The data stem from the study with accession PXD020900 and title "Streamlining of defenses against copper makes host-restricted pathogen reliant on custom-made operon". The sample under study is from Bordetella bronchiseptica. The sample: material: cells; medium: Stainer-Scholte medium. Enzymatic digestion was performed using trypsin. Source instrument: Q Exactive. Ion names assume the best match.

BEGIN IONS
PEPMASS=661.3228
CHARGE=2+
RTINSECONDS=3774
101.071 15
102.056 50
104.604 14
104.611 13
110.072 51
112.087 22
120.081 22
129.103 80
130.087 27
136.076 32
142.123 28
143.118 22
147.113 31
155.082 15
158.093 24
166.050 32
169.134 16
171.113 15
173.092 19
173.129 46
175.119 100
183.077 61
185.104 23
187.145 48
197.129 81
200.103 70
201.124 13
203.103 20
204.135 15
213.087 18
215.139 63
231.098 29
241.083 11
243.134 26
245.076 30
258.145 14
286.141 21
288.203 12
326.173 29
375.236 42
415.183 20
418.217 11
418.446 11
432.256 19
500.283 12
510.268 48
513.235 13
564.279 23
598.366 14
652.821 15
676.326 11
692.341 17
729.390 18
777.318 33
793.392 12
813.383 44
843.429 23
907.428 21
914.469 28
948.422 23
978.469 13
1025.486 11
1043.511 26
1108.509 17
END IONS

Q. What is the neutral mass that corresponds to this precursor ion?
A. Using (m/z − 1.00728) × 2, the mass is 1320.631 Da.

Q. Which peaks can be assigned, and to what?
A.
175.12	y1
288.20	y2
564.28	y4
692.34	y5
793.39	y6
907.43	y7
978.47	y8
215.14	b2
158.09	y1-NH3
500.28	y4-CH4SO
729.39	y6-CH4SO
843.43	y7-CH4SO
914.47	y8-CH4SO
1043.51	y9-CH4SO
197.13	b2-H2O
326.17	b3-H2O
187.15	a2
101.07	imm(Q)
102.06	imm(E)
112.09	imm(R-NH3)

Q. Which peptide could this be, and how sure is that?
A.
1. LTEANTQEM(ox)LR	secure, 99%

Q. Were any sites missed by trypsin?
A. Zero missed sites.